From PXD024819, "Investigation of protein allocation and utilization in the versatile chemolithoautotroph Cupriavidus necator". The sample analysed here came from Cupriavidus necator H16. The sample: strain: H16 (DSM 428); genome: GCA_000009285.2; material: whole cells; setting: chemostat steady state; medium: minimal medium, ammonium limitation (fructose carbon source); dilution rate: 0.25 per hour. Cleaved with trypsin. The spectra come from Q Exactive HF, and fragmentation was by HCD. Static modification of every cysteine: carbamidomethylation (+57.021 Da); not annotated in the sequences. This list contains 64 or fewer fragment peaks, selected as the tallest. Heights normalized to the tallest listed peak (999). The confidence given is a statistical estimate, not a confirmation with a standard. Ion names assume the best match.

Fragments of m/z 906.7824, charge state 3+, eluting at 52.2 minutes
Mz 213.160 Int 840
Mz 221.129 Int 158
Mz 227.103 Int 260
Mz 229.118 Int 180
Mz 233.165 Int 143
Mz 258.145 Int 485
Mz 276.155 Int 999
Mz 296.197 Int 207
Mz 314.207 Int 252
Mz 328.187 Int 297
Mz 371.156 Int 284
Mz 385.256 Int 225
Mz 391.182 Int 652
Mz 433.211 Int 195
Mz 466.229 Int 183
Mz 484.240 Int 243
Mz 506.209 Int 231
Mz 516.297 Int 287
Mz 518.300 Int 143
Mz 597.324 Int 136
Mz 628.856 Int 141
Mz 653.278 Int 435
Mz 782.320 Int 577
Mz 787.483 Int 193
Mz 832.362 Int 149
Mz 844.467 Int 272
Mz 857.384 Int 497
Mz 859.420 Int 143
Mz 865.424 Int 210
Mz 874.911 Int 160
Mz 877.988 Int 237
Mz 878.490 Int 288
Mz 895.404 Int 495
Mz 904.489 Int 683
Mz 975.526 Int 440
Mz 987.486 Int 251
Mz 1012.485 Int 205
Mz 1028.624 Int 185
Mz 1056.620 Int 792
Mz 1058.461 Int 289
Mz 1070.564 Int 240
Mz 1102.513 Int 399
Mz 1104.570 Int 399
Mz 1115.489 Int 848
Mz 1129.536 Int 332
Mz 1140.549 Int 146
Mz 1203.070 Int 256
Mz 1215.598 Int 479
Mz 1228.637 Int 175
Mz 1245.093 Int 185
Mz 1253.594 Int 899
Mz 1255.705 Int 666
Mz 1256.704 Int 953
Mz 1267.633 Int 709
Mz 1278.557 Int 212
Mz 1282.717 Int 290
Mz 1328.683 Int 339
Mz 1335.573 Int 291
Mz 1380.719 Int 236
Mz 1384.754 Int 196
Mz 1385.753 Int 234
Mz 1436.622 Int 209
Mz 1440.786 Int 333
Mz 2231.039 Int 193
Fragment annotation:
* 276.16 = y2 +EK
* 391.18 = y3 +N(deam)
* 506.21 = y4 +D
* 653.28 = y5 +F
* 782.32 = y6 +E
* 895.40 = y7 +I
* 1058.46 = y8 +Y
* 1115.49 = y9 +G
* 1278.56 = y10 +Y
* 1335.57 = y11 +G
* 1436.62 = y12 +T
* 1129.54 = y20^2
* 1203.07 = y21^2 +F
* 1253.59 = y22^2 +T
* 213.16 = b2 +IV
* 314.21 = b3 +T
* 518.30 = b5 +FG
* 787.48 = b7 +IR
* 1056.62 = b10 +PTA
* 1282.72 = b12 +PE
* 1440.79 = b14 +TG
* 258.15 = y2-18
* 296.20 = b3-18
* 1028.62 = a10
* 227.10 = int(PE)
Candidate: IVTFGIRPTAPETGYGYIEFDN(deam)EK [0.99]
Modified residues: deamidation on N22; Elemental formula: C125H184N28O40; Calculated monoisotopic mass: 2717.3225 Da; Precursor mass error: +1.1 ppm; Protein match: mannose-1-phosphate guanylyltransferase (manC2, Q0K7P0); Location: 143-166; Taxon: Cupriavidus necator; Precursor neutral mass: 2717.325 Da; Residues whose order the peaks leave open: I1-V2, I6-R7, P8-A10, P11-E12, E23-K24